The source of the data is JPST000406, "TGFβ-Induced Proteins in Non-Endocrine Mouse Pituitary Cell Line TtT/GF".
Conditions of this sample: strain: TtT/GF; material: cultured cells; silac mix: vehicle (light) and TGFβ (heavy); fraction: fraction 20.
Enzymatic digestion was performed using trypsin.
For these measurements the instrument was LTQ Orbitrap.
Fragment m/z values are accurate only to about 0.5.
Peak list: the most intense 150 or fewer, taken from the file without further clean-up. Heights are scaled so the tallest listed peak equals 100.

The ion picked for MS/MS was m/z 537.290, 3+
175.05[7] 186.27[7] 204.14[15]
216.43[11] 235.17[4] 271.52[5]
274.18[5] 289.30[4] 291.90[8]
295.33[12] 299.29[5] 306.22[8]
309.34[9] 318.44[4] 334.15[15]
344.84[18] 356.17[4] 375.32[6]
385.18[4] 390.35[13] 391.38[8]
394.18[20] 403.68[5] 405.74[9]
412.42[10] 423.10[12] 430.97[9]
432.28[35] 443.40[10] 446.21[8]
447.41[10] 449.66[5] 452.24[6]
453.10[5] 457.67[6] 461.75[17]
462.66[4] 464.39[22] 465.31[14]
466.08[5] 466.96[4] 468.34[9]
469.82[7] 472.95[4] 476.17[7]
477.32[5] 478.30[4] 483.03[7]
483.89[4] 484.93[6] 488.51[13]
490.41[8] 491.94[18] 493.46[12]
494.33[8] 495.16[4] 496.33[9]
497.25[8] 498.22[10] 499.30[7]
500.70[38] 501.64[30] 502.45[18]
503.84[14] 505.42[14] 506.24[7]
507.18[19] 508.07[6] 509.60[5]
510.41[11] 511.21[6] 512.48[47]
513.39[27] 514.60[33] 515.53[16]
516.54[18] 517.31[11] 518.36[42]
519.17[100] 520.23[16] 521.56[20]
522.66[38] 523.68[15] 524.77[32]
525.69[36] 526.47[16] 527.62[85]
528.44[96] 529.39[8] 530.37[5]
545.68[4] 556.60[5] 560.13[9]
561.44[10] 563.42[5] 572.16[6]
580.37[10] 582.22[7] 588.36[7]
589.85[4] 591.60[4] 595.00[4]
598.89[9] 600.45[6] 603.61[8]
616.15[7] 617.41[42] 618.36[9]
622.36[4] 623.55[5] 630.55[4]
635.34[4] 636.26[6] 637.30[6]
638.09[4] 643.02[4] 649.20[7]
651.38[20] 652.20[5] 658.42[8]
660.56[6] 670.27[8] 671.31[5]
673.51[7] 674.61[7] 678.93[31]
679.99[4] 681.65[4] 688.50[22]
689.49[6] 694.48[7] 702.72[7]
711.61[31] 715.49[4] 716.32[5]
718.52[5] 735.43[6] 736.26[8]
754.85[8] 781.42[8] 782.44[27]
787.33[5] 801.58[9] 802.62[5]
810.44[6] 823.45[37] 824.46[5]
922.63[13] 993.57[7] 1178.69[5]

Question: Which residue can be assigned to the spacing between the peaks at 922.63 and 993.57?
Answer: The spacing of 70.94 matches alanine (A), whose residue mass is 71.04.

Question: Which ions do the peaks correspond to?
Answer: 617.41 y6, 823.45 b7, 525.69 b10^2, 432.28 y4, 711.61 y13^2, 688.50 y7, 394.18 y8^2, 344.84 y7^2, 461.75 b8^2, 503.84 y14^3, 488.51 b9-H2O^2, 922.63 b8, 295.33 y3, 412.42 b7^2, 498.22 b4, 618.36 y6+i, 309.34 y6^2, 754.85 y14^2, 993.57 b9, 694.48 b6, 689.49 y7+i, 1178.69 b11, 824.46 b7+i

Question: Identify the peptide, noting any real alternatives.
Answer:
#1 TSFR(+6)PVEVAGQHGGR(+6): 0.99

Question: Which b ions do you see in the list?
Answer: b4, b6, b7, b8, b9, b10 and b11.

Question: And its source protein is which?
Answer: Protein CASC3 (Casc3, Q8K3W3), residues 321 to 335.